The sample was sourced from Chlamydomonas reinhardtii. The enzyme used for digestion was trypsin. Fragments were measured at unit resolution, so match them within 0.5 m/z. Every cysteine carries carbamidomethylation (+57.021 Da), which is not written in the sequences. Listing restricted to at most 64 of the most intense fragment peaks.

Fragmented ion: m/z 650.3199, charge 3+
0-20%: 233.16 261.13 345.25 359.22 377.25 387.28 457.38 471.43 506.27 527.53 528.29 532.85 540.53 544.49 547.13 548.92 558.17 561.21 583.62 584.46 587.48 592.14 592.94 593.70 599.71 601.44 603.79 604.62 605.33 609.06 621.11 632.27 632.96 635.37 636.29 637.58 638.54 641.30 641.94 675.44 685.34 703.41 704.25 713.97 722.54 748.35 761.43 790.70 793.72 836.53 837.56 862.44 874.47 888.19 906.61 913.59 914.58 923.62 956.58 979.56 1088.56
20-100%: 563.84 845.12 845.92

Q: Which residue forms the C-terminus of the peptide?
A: Arginine (R)

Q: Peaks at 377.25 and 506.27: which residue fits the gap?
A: Subtraction gives 129.02, which matches the residue mass of glutamate (E) (129.04).

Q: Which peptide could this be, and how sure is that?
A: FLPVTHASYANLEEMAR, probability 99%

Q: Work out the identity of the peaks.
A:
a(2) 233.16
b(2) 261.13
y(3)-H2O 359.22
y(3) 377.25
b(4) 457.38
y(4) 506.27
b(10)²⁺ 544.49
b(5) 558.17
y(15)³⁺ 563.84
y(5) 635.37
y(5) M+1 636.29
b(13)²⁺ 722.54
y(15)²⁺ 845.12
y(7) 862.44

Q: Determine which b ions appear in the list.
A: b2, b4, b5, b10 and b13.

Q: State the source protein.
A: THUMP domain-containing protein (CHLRE_14g629550v5, A0A2K3CYK3), residues 234 to 250.